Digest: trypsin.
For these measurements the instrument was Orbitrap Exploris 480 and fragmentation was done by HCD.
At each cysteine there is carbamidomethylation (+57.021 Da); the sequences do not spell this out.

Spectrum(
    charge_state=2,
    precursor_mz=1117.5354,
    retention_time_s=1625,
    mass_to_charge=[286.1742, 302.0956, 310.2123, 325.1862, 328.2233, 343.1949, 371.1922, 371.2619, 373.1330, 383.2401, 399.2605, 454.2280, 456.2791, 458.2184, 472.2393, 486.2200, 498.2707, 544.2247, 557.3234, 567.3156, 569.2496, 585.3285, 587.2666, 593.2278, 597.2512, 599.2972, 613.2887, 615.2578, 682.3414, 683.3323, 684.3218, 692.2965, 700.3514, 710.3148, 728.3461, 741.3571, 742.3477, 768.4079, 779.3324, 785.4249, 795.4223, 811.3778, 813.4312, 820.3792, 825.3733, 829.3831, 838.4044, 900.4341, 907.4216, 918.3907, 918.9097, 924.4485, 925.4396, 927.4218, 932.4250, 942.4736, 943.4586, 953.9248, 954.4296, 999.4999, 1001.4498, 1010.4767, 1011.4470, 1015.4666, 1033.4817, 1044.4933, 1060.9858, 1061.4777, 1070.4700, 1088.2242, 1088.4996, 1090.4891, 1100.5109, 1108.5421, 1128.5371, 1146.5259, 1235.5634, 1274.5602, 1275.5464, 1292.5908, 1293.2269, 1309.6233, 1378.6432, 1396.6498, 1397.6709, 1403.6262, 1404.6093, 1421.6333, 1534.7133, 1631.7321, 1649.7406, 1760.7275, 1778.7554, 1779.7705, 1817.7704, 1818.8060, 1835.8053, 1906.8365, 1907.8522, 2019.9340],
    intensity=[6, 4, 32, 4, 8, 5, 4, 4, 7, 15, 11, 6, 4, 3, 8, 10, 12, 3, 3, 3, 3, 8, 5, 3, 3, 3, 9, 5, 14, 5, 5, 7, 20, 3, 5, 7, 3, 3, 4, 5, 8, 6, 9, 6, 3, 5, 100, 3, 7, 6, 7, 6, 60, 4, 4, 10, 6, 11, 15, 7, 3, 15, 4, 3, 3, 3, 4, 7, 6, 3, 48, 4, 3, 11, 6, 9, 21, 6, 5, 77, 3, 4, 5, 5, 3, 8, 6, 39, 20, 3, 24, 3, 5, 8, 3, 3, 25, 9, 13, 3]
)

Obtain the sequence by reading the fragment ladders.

With m/z 1117.5354 and charge 2+, the precursor has a neutral mass of 2233.056 Da.

The y series goes from the C-terminus, and its starting value is water plus a proton (19.018):
y? 383.2401: +364.2223 = an unassigned stretch
y? 498.2707: +115.0306 = D
y? 613.2887: +115.0180 = D
y? 684.3218: +71.0331 = A
y? 741.3571: +57.0353 = G
y? 838.4044: +97.0473 = P
y? 925.4396: +87.0352 = S
y? 1088.4996: +163.0600 = Y
y? 1235.5634: +147.0638 = F
y? 1292.5908: +57.0274 = G
y? 1421.6333: +129.0425 = E
y? 1534.7133: +113.0800 = L/I
y? 1649.7406: +115.0273 = D
y? 1835.8053: +186.0647 = a gap that could be W, or A + D, or E + G
y? 1906.8365: +71.0312 = A
y? 2019.9340: +113.0975 = L/I
Final y -> MH+: 214.13 = a gap that could be L/I + T

b ladder (N-terminus first), start = proton (1.007):
b? 328.2233: +327.2160 = an unassigned stretch
b? 399.2605: +71.0372 = A
b? 456.2791: +57.0186 = G
b? 585.3285: +129.0494 = E
b? 700.3514: +115.0229 = D
b? 813.4312: +113.0798 = L/I
b? 942.4736: +129.0424 = E
b? 999.4999: +57.0263 = G
b? 1309.6233: +310.1234 = a gap that could be F + Y
b? 1396.6498: +87.0265 = S

Reading, N- to C-terminus: [214.13 Da]LAGEDLEGFYSPGADD[364.2223 Da] (unresolved stretches are given as masses). Any L could be I.

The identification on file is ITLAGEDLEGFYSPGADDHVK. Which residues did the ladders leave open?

IT weighs 214.132, for the gap of 214.13.
HVK weighs 364.222, for the gap of 364.2223.
Peptide mass: 2233.054 Da (calculated).

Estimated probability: 99%
Marked peaks:
mz,ion
286.17,int TLA
302.10,int GED
310.21,b(3)-18
328.22,b(3)
343.19,int TLAG
371.19,int LAGE
371.26,a(4)
373.13,int AGED
383.24,y(3)
399.26,b(4)
456.28,b(5)
498.27,y(4)
567.32,b(6)-18
585.33,b(6)
593.23,int PGADDH
613.29,y(5)
682.34,b(7)-18
684.32,y(6)
700.35,b(7)
741.36,y(7)
795.42,b(8)-18
813.43,b(8)
820.38,y(8)-18
825.37,y(15)(2+)
838.40,y(8)
907.42,y(9)-18
918.39,y(17)(2+)
925.44,y(9)
942.47,b(9)
953.92,y(18)(2+)
954.43,y(18)(2+) M+1
999.50,b(10)
1001.45,y(19)-18(2+)
1010.48,y(19)(2+)
1044.49,b(20)(2+)
1060.99,y(20)(2+)
1070.47,y(10)-18
1088.50,y(10)
1108.54,precursor-18(2+)
1128.54,b(11)-18
1235.56,y(11)
1274.56,y(12)-18
1275.55,y(12)-17
1292.59,y(12)
1309.62,b(12)
1378.64,b(13)-18
1396.65,b(13)
1403.63,y(13)-18
1404.61,y(13)-17
1421.63,y(13)
1534.71,y(14)
1631.73,y(15)-18
1649.74,y(15)
1778.76,y(16)
1779.77,y(16) M+1
1817.77,y(17)-18
1818.81,y(17)-17
1835.81,y(17)
1906.84,y(18)
1907.85,y(18) M+1
2019.93,y(19)